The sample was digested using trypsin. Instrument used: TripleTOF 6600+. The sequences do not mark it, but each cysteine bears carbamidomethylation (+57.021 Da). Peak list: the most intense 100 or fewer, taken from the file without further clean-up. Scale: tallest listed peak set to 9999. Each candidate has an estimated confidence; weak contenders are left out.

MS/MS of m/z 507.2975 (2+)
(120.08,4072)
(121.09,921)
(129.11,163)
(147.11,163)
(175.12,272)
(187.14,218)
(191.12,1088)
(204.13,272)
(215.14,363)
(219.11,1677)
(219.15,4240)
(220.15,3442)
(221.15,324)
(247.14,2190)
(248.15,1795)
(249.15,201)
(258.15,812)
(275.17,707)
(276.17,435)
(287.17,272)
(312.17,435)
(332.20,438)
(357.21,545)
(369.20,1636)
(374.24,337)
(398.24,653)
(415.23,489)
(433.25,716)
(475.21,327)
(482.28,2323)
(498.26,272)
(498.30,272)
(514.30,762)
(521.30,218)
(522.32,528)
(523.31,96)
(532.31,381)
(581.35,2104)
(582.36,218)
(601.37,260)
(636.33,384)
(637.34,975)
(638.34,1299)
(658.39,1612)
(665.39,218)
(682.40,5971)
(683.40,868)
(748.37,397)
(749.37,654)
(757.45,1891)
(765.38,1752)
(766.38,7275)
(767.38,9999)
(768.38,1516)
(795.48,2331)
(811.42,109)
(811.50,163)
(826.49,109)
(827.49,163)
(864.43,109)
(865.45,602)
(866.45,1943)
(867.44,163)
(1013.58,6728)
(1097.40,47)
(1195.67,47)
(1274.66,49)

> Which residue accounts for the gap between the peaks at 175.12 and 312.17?
The spacing comes out at 137.05. That corresponds to histidine (H), residue mass 137.06.

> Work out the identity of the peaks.
120.08 is F immonium, 121.09 is F immonium 13C, 175.12 is y_1, 191.12 is a_2, 219.11 is b_2, 312.17 is y_2, 332.20 is b_3, 369.20 is y_3, 398.24 is y_7++, 415.23 is b_4-H2O, 433.25 is b_4, 482.28 is y_4, 514.30 is b_5-H2O, 532.31 is b_5, 581.35 is y_5, 582.36 is y_5 13C, 682.40 is y_6, 683.40 is y_6 13C, 795.48 is y_7

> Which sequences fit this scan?
1) AFITVLGHR, 99%
Further peaks fit a co-eluting peptide: SGIVGLANVGK (2+), giving 204.13 is y_2, 357.21 is b_4, 601.37 is y_6, 658.39 is y_7, 757.45 is y_8